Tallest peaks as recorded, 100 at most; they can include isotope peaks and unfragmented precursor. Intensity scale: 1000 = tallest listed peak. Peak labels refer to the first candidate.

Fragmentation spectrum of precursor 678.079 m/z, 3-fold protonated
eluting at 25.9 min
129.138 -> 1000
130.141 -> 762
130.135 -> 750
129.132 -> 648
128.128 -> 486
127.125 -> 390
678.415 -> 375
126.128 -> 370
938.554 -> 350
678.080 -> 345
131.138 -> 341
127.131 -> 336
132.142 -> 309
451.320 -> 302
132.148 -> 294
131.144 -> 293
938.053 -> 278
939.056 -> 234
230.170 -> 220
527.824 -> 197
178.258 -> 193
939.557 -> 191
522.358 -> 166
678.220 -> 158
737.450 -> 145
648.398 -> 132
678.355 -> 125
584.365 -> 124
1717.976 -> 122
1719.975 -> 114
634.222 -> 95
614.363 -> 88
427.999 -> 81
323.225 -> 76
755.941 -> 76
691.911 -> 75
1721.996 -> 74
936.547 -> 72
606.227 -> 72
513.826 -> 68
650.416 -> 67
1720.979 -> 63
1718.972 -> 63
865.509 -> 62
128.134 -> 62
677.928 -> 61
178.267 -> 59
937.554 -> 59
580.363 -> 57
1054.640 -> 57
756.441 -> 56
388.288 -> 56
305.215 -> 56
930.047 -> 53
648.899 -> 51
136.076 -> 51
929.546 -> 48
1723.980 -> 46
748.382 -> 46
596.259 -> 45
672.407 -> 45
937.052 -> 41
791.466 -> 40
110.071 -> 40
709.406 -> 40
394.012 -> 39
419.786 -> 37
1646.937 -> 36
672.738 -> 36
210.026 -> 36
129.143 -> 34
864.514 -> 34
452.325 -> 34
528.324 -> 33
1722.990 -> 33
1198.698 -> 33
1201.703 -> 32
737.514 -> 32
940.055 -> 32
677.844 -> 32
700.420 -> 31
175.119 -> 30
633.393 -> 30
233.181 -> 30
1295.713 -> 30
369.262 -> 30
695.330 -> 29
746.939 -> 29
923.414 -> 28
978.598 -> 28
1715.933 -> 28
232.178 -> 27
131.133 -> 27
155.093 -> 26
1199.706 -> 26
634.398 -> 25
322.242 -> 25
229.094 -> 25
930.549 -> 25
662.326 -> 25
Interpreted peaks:
  126.128 reporter
  127.125 reporter
  127.131 reporter
  128.128 reporter
  128.134 reporter
  129.132 reporter
  129.138 reporter
  129.143 reporter
  130.135 reporter
  130.141 reporter
  131.133 reporter
  131.138 reporter
  131.144 reporter
  132.142 reporter
  132.148 reporter
  305.215 intact tag
  369.262 b1++
  419.786 b2++
  451.320 y1+
  452.325 y1+ iso1
  522.358 y2+
  527.824 b4++
  528.324 b4++ iso1
  584.365 b5++
  633.393 y3-NH3+
  634.398 y3-NH3+ iso1
  648.398 b6++
  648.899 b6++ iso1
  650.416 y3+
  672.407 parent-NH3+++
  672.738 parent-NH3+++ iso1
  678.080 parent+++
  678.415 parent+++ iso1
  691.911 b7++
  737.450 y4+
  737.514 b1+
  746.939 b8-H2O++
  755.941 b8++
  756.441 b8++ iso1
  791.466 b9++
  865.509 y5+
  978.598 y6+
  1054.640 b4+
  1295.713 y9+
Plausible peptides:
* [TMTpro]-K[TMTpro]TSEIQSQAK[TMTpro] (0.99)
Modifications: a TMTpro tag on the N-terminus, a TMTpro tag on K1 and a TMTpro tag on K10 | Monoisotopic mass: 2031.2146 Da | Intensity explained: 68% | Backbone bonds with an ion: 8 of 9 | Protein match: Apolipoprotein A-II (Apoa2, P09813) | Residues: 53-62 | Taxon: Mus musculus | Observed mass: 2031.215 Da | Order not fixed by the main ion series: S3-E4

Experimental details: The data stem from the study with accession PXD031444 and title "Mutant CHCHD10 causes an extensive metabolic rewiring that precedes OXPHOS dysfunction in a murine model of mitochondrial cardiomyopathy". Species: Mus musculus. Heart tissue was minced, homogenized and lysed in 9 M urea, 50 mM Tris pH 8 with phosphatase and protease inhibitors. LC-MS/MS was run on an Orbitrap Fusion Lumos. The sample: material: heart. The enzyme used for digestion was trypsin. Measured on Orbitrap Fusion Lumos (HCD).